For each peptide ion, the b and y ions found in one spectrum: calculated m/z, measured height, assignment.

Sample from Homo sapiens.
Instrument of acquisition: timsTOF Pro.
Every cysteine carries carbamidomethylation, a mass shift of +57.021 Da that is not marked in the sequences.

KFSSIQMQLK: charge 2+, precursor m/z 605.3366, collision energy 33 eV
productMz:260.20 I:74 assignment:y2
productMz:276.17 I:53 assignment:b2
productMz:388.26 I:46 assignment:y3
productMz:519.30 I:29 assignment:y4
productMz:563.32 I:47 assignment:b5
productMz:647.35 I:36 assignment:y5
productMz:691.38 I:100 assignment:b6
productMz:760.44 I:63 assignment:y6
productMz:822.42 I:11 assignment:b7
productMz:847.47 I:13 assignment:y7
productMz:934.50 I:58 assignment:y8
productMz:950.48 I:10 assignment:b8
productMz:1063.56 I:49 assignment:b9
productMz:1081.57 I:62 assignment:y9

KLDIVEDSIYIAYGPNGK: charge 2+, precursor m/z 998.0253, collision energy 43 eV
productMz:242.19 I:74 assignment:b2
productMz:357.21 I:96 assignment:b3
productMz:415.23 I:31 assignment:y4
productMz:472.25 I:72 assignment:y5
productMz:569.37 I:69 assignment:b5
productMz:635.31 I:28 assignment:y6
productMz:698.41 I:32 assignment:b6
productMz:706.35 I:100 assignment:y7
productMz:813.44 I:43 assignment:b7
productMz:819.44 I:77 assignment:y8
productMz:900.47 I:57 assignment:b8
productMz:982.50 I:35 assignment:y9
productMz:1013.55 I:42 assignment:b9
productMz:1176.61 I:91 assignment:b10
productMz:1182.62 I:83 assignment:y11
productMz:1289.70 I:33 assignment:b11
productMz:1297.64 I:32 assignment:y12
productMz:1360.74 I:12 assignment:b12
productMz:1426.68 I:43 assignment:y13

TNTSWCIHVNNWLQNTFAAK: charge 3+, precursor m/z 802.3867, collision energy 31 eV
productMz:216.10 I:100 assignment:b2
productMz:289.19 I:49 assignment:y3
productMz:317.15 I:84 assignment:b3
productMz:404.18 I:55 assignment:b4
productMz:436.26 I:29 assignment:y4
productMz:537.30 I:50 assignment:y5
productMz:757.34 I:32 assignment:b12++
productMz:779.40 I:36 assignment:y7
productMz:828.44 I:78 assignment:y14++
productMz:892.49 I:11 assignment:y8
productMz:908.45 I:44 assignment:y15++
productMz:1001.49 I:50 assignment:y16++
productMz:1045.01 I:46 assignment:y17++
productMz:1095.53 I:84 assignment:y18++

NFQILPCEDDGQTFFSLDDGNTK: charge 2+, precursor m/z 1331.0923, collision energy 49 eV
productMz:390.18 I:54 assignment:b3
productMz:419.22 I:33 assignment:y4
productMz:503.26 I:100 assignment:b4
productMz:534.25 I:69 assignment:y5
productMz:616.35 I:90 assignment:b5
productMz:649.28 I:30 assignment:y6
productMz:713.40 I:16 assignment:b6
productMz:762.36 I:94 assignment:y7
productMz:849.39 I:61 assignment:y8
productMz:873.43 I:61 assignment:b7
productMz:996.46 I:11 assignment:y9
productMz:1002.47 I:52 assignment:b8
productMz:1143.53 I:40 assignment:y10
productMz:1429.66 I:25 assignment:y13

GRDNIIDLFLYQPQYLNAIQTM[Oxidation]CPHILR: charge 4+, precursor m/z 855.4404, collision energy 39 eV
productMz:288.20 I:39 assignment:y2
productMz:392.70 I:100 assignment:b7++
productMz:401.29 I:46 assignment:y3
productMz:443.20 I:48 assignment:b4
productMz:449.24 I:50 assignment:b8++
productMz:522.26 I:75 assignment:y8++
productMz:522.78 I:96 assignment:b9++
productMz:538.35 I:45 assignment:y4
productMz:556.28 I:45 assignment:b5
productMz:579.32 I:70 assignment:b10++
productMz:586.29 I:37 assignment:y9++
productMz:635.40 I:51 assignment:y5
productMz:642.83 I:48 assignment:y10++
productMz:669.37 I:70 assignment:b6
productMz:735.37 I:61 assignment:y12++
productMz:784.39 I:90 assignment:b7
productMz:791.91 I:88 assignment:y13++
productMz:795.43 I:19 assignment:y6
productMz:873.44 I:35 assignment:y14++
productMz:897.48 I:32 assignment:b8
productMz:937.47 I:21 assignment:y15++
productMz:942.46 I:43 assignment:y7
productMz:986.00 I:78 assignment:y16++
productMz:1043.51 I:60 assignment:y8
productMz:1044.55 I:92 assignment:b9
productMz:1050.03 I:64 assignment:y17++
productMz:1131.56 I:71 assignment:y18++
productMz:1157.63 I:9 assignment:b10
productMz:1171.57 I:44 assignment:y9
productMz:1188.62 I:32 assignment:b20++
productMz:1261.64 I:67 assignment:y20++
productMz:1284.66 I:32 assignment:y10
productMz:1355.69 I:45 assignment:y11
productMz:1448.75 I:22 assignment:b12

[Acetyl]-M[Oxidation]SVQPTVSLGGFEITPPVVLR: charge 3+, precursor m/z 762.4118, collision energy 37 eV
productMz:292.20 I:79 assignment:y5++
productMz:340.73 I:78 assignment:y6++
productMz:376.15 I:55 assignment:b3
productMz:387.27 I:59 assignment:y3
productMz:391.25 I:54 assignment:y7++
productMz:486.34 I:38 assignment:y4
productMz:504.21 I:93 assignment:b4
productMz:583.39 I:50 assignment:y5
productMz:601.27 I:50 assignment:b5
productMz:614.36 I:21 assignment:y11++
productMz:680.45 I:100 assignment:y6
productMz:702.31 I:37 assignment:b6
productMz:781.49 I:77 assignment:y7
productMz:801.38 I:42 assignment:b7
productMz:888.41 I:49 assignment:b8
productMz:891.51 I:43 assignment:y17++
productMz:894.58 I:41 assignment:y8
productMz:1001.50 I:43 assignment:b9
productMz:1023.62 I:10 assignment:y9
productMz:1115.54 I:28 assignment:b11
productMz:1170.69 I:59 assignment:y10
productMz:1284.73 I:36 assignment:y12

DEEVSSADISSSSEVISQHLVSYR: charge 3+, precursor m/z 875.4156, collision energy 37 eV
productMz:245.08 I:51 assignment:b2
productMz:374.12 I:100 assignment:b3
productMz:425.21 I:24 assignment:y3
productMz:473.19 I:80 assignment:b4
productMz:524.28 I:32 assignment:y4
productMz:551.80 I:29 assignment:y9++
productMz:560.22 I:42 assignment:b5
productMz:601.34 I:29 assignment:y10++
productMz:637.37 I:27 assignment:y5
productMz:647.25 I:44 assignment:b6
productMz:709.38 I:38 assignment:y12++
productMz:752.89 I:49 assignment:y13++
productMz:774.43 I:31 assignment:y6
productMz:796.41 I:40 assignment:y14++
productMz:833.32 I:29 assignment:b8
productMz:839.92 I:40 assignment:y15++
productMz:896.47 I:31 assignment:y16++
productMz:902.48 I:14 assignment:y7
productMz:953.98 I:60 assignment:y17++
productMz:989.50 I:29 assignment:y18++
productMz:989.52 I:52 assignment:y8
productMz:1033.01 I:39 assignment:y19++
productMz:1076.53 I:74 assignment:y20++
productMz:1102.60 I:14 assignment:y9
productMz:1126.06 I:36 assignment:y21++
productMz:1144.03 I:26 assignment:b22++
productMz:1190.58 I:8 assignment:y22++
productMz:1678.84 I:33 assignment:y15

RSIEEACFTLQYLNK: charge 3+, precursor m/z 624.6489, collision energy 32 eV
productMz:261.16 I:48 assignment:y2
productMz:357.22 I:46 assignment:b3
productMz:374.24 I:24 assignment:y3
productMz:389.73 I:39 assignment:y6++
productMz:440.25 I:7 assignment:y7++
productMz:486.27 I:18 assignment:b4
productMz:537.30 I:79 assignment:y4
productMz:547.75 I:59 assignment:b9++
productMz:615.31 I:46 assignment:b5
productMz:665.36 I:44 assignment:y5
productMz:686.35 I:42 assignment:b6
productMz:749.85 I:34 assignment:b12++
productMz:758.36 I:39 assignment:y12++
productMz:778.45 I:100 assignment:y6
productMz:846.38 I:42 assignment:b7
productMz:879.49 I:28 assignment:y7
productMz:993.45 I:13 assignment:b8
productMz:1026.56 I:22 assignment:y8
productMz:1094.49 I:22 assignment:b9

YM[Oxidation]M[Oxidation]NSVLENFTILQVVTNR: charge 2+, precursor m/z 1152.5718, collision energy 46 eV
productMz:289.16 I:51 assignment:y2
productMz:390.21 I:100 assignment:y3
productMz:458.14 I:70 assignment:b3
productMz:489.28 I:64 assignment:y4
productMz:572.18 I:61 assignment:b4
productMz:588.35 I:42 assignment:y5
productMz:659.22 I:56 assignment:b5
productMz:716.40 I:62 assignment:y6
productMz:758.28 I:50 assignment:b6
productMz:829.49 I:48 assignment:y7
productMz:871.37 I:32 assignment:b7
productMz:942.57 I:36 assignment:y8
productMz:1000.41 I:48 assignment:b8
productMz:1043.62 I:10 assignment:y9
productMz:1190.69 I:21 assignment:y10
productMz:1261.52 I:37 assignment:b10
productMz:1304.73 I:52 assignment:y11
productMz:1362.57 I:22 assignment:b11
productMz:1475.65 I:55 assignment:b12
productMz:1546.86 I:31 assignment:y13
productMz:1588.74 I:24 assignment:b13

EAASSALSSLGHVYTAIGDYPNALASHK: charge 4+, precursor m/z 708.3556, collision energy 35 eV
productMz:284.17 I:50 assignment:y2
productMz:359.16 I:33 assignment:b4
productMz:371.20 I:20 assignment:y3
productMz:419.23 I:100 assignment:y8++
productMz:442.24 I:75 assignment:y4
productMz:500.76 I:69 assignment:y9++
productMz:517.23 I:39 assignment:b6
productMz:555.32 I:90 assignment:y5
productMz:558.28 I:62 assignment:y10++
productMz:586.79 I:59 assignment:y11++
productMz:626.36 I:16 assignment:y6
productMz:643.33 I:52 assignment:y12++
productMz:737.86 I:43 assignment:b15++
productMz:740.40 I:37 assignment:y7
productMz:837.46 I:81 assignment:y8
productMz:915.95 I:31 assignment:b19++
productMz:917.46 I:41 assignment:b10
productMz:928.97 I:43 assignment:y17++
productMz:1000.52 I:65 assignment:y9
productMz:1101.05 I:17 assignment:y21++
productMz:1115.55 I:8 assignment:y10
productMz:1157.59 I:42 assignment:y22++
productMz:1172.57 I:29 assignment:y11
productMz:1210.61 I:35 assignment:b13
productMz:1285.65 I:29 assignment:y12
productMz:1457.74 I:34 assignment:y14

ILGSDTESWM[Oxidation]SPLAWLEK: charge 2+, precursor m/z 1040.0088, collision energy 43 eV
productMz:276.16 I:78 assignment:y2
productMz:284.20 I:100 assignment:b3
productMz:389.24 I:69 assignment:y3
productMz:486.26 I:40 assignment:b5
productMz:575.32 I:66 assignment:y4
productMz:587.30 I:52 assignment:b6
productMz:646.36 I:96 assignment:y5
productMz:716.35 I:55 assignment:b7
productMz:803.38 I:30 assignment:b8
productMz:856.49 I:53 assignment:y7
productMz:943.52 I:23 assignment:y8
productMz:989.46 I:28 assignment:b9
productMz:1090.56 I:12 assignment:y9
productMz:1136.49 I:13 assignment:b10
productMz:1223.52 I:11 assignment:b11
productMz:1276.64 I:28 assignment:y10
productMz:1320.58 I:33 assignment:b12
productMz:1433.66 I:11 assignment:b13
productMz:1593.76 I:61 assignment:y13

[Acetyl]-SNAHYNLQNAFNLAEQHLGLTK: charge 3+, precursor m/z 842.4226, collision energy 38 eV
productMz:248.16 I:46 assignment:y2
productMz:418.27 I:34 assignment:y4
productMz:421.69 I:50 assignment:b7++
productMz:452.19 I:24 assignment:b4
productMz:485.72 I:42 assignment:b8++
productMz:498.78 I:100 assignment:y9++
productMz:531.35 I:45 assignment:y5
productMz:542.74 I:64 assignment:b9++
productMz:555.32 I:34 assignment:y10++
productMz:578.26 I:38 assignment:b10++
productMz:612.34 I:54 assignment:y11++
productMz:651.80 I:64 assignment:b11++
productMz:668.41 I:18 assignment:y6
productMz:685.88 I:46 assignment:y12++
productMz:708.82 I:81 assignment:b12++
productMz:729.30 I:42 assignment:b6
productMz:765.36 I:47 assignment:b13++
productMz:796.47 I:15 assignment:y7
productMz:842.38 I:48 assignment:b7
productMz:842.44 I:63 assignment:y15++
productMz:925.51 I:22 assignment:y8
productMz:970.44 I:46 assignment:b8
productMz:996.55 I:28 assignment:y9
productMz:1054.50 I:20 assignment:b18++
productMz:1083.01 I:17 assignment:b19++
productMz:1084.48 I:34 assignment:b9
productMz:1109.63 I:35 assignment:y10
productMz:1139.55 I:60 assignment:b20++
productMz:1155.52 I:31 assignment:b10
productMz:1223.67 I:20 assignment:y11
productMz:1302.59 I:28 assignment:b11
productMz:1370.74 I:8 assignment:y12
productMz:1441.78 I:31 assignment:y13

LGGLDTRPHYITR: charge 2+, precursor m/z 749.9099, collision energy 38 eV
productMz:389.25 I:48 assignment:y3
productMz:552.31 I:100 assignment:y4
productMz:557.29 I:11 assignment:b6
productMz:689.37 I:63 assignment:y5
productMz:713.39 I:78 assignment:b7
productMz:786.43 I:30 assignment:y6
productMz:947.51 I:91 assignment:b9